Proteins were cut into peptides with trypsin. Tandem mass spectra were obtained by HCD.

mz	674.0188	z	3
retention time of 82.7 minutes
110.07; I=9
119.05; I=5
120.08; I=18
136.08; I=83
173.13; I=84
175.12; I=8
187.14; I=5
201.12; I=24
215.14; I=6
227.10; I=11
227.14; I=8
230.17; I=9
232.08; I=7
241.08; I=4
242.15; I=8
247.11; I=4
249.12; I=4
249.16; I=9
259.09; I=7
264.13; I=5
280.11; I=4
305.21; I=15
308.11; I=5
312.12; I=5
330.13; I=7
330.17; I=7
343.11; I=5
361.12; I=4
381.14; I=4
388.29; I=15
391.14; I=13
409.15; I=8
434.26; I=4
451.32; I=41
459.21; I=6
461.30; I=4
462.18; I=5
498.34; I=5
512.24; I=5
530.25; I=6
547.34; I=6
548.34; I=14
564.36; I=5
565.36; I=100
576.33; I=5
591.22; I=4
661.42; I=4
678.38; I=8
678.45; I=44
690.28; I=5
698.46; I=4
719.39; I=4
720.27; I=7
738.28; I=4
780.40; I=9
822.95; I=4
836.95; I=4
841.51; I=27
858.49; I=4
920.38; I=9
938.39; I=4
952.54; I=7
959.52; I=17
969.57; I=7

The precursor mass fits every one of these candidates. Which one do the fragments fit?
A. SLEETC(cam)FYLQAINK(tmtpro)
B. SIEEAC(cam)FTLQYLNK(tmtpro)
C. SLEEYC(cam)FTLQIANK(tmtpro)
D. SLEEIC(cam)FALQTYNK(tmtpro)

Candidate B: SIEEAC(cam)FTLQYLNK(tmtpro). Compare the matched b and y ions: 6 for A, 11 for B, 5 for C and 5 for D.

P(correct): 99%
Fragment matches: 451.32 [y1], 565.36 [y2], 678.45 [y3], 841.51 [y4], 969.57 [y5], 201.12 [b2], 330.17 [b3], 459.21 [b4], 530.25 [b5], 690.28 [b6], 938.39 [b8], 548.34 [y2-17], 661.42 [y3-17], 952.54 [y5-17], 836.95 [y11-18^2+], 512.24 [b5-18], 920.38 [b8-18], 173.13 [a2], 187.14 [int TL-28], 215.14 [int TL], 232.08 [int AC(cam)], 241.08 [int EE-18], 242.15 [int LQ], 249.12 [int FT], 259.09 [int EE], 280.11 [int C(cam)F-28], 308.11 [int C(cam)F], 312.12 [int EEA-18], 330.13 [int EEA], 343.11 [int EAC(cam)-18], 361.12 [int EAC(cam)], 391.14 [int C(cam)FT-18], 409.15 [int C(cam)FT], 120.08 [F immonium], 136.08 [Y immonium], 305.21 [tag ion]